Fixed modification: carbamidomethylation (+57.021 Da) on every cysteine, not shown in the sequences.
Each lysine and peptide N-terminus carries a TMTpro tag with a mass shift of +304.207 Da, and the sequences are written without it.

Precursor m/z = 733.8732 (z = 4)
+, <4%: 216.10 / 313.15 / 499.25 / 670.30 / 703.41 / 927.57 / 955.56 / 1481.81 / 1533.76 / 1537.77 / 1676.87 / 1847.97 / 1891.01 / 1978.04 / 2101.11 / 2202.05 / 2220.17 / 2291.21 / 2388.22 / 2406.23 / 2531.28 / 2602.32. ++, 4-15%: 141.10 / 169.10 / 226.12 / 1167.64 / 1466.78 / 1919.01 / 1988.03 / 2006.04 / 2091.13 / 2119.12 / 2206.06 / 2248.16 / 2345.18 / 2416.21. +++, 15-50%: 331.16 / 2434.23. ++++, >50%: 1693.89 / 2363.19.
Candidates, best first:
1. RPAAPSAPDSARPDPGASLEDAPAPAGS (90%)
PTMs: only the fixed ones
Mass error: -0.3 ppm
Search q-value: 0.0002
Precursor neutral mass: 2931.464 Da
Residues whose order the peaks leave open: R1-A7, P8-D9, S10-R12, P13-D14, P15-G16, P25-S28
Assignments: y4 331.16 | y6 499.25 | b7 955.56 | b9 1167.64 | b12 1481.81 | b14 1693.89 | b16 1847.97 | b17 1919.01 | b18 2006.04 | b19 2119.12 | b20 2248.16 | b21 2363.19 | b22 2434.23 | b23 2531.28 | b24 2602.32 | y3-H2O 216.10 | y4-H2O 313.15 | b14-NH3 1676.87 | b18-H2O 1988.03 | b19-H2O 2101.11 | b21-H2O 2345.18 | b22-H2O 2416.21 | a7 927.57 | a17 1891.01 | a18 1978.04 | a19 2091.13 | a20 2220.17 | a22 2406.23 | int PA-CO 141.10 | int PA 169.10 | int PGA 226.12

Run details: organism=Rattus norvegicus. Proteolysis was carried out with trypsin. The peptides were measured on Q Exactive HF.